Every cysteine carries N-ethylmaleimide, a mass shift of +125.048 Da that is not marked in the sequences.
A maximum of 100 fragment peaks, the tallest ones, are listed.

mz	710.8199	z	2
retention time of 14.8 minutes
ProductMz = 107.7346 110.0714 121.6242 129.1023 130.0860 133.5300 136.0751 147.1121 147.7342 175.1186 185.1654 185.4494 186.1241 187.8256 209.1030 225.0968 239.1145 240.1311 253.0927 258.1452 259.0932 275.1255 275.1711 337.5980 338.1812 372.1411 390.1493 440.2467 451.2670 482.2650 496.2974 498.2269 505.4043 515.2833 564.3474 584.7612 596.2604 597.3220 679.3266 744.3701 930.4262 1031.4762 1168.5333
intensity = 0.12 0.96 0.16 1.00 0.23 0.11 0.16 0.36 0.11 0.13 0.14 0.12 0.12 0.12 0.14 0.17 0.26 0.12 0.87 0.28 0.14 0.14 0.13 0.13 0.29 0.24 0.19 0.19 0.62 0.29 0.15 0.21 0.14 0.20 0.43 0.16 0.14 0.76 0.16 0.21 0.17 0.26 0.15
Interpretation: DHHTADLCQQK (prob. 0.99)
Mods: only the fixed ones
Precursor mass error: +3.6 ppm
Backbone bonds with an ion: 6 of 10
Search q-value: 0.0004
Observed mass: 1419.625 Da
Residues whose order the peaks leave open: D1-H2, A5-D6, L7-Q9
What each peak is: 110.0714 = immonium H, 129.1023 = y1-H2O, 130.0860 = y1-NH3, 147.1121 = y1, 225.0968 = a2, 253.0927 = b2, 258.1452 = y2-NH3, 275.1711 = y2, 372.1411 = b3-H2O, 390.1493 = b3, 584.7612 = y9^2+, 744.3701 = y5, 930.4262 = y7, 1031.4762 = y8, 1168.5333 = y9

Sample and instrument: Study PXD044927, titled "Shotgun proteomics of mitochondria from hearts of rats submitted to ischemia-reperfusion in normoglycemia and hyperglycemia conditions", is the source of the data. The sample comes from Rattus norvegicus. Conditions of this sample: material: cardiac mitochondria; treatment: ex vivo ischemia-reperfusion; medium: hyperglycemic Krebs-Henseleit buffer. Digestion enzyme: trypsin. Spectra were acquired on Q Exactive HF.